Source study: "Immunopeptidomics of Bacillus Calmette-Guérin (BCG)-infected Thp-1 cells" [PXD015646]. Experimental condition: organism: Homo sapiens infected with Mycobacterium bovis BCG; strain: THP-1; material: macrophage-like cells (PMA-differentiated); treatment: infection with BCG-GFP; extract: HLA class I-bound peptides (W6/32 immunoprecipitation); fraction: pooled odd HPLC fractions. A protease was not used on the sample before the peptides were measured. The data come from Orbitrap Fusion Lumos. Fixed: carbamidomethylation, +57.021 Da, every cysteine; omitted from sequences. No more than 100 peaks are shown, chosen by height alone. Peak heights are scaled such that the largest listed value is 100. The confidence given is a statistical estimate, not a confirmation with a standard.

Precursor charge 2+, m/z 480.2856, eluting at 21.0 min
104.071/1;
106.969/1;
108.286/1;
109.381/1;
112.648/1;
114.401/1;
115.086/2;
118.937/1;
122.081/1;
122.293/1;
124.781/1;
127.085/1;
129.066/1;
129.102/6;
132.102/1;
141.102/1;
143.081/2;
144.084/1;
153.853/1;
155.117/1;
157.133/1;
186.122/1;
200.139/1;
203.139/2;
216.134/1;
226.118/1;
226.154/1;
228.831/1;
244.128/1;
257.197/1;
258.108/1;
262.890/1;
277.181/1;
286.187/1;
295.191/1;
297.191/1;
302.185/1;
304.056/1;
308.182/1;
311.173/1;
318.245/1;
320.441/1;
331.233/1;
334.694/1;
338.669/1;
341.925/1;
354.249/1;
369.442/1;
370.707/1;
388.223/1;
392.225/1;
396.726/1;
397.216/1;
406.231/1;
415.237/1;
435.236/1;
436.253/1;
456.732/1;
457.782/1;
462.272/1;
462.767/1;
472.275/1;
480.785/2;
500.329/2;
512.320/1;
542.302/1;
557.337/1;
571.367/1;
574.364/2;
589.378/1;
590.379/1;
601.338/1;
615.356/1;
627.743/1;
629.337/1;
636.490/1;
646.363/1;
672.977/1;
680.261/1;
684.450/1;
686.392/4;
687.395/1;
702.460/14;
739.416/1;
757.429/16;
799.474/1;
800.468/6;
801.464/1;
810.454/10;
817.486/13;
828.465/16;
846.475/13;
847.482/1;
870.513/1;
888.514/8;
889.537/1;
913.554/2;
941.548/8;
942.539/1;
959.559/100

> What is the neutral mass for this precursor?
It comes to 958.557 Da, via (m/z − 1.00728) × 2.

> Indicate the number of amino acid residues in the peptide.
It contains 9 residues.

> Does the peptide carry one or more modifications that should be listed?
None.

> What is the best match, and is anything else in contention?
* AADKRSKAL (prob. 0.99)

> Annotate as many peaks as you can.
115.086 → a_2
132.102 → y_1
143.081 → b_2
144.084 → b_2 iso1
200.139 → internal KA
203.139 → y_2
216.134 → internal SK
244.128 → internal DK
258.108 → b_3
331.233 → y_3
370.707 → b_7-NH3²⁺
436.253 → y_8-NH3²⁺
500.329 → internal KRSK
542.302 → b_5
557.337 → y_5-NH3
574.364 → y_5
601.338 → a_6
629.337 → b_6
684.450 → y_6-H2O
702.460 → y_6
739.416 → b_7-H2O
757.429 → b_7
799.474 → y_7-H2O
800.468 → a_8
801.464 → a_8 iso1
810.454 → b_8-H2O
817.486 → y_7
828.465 → b_8
870.513 → y_8-H2O
959.559 → precursor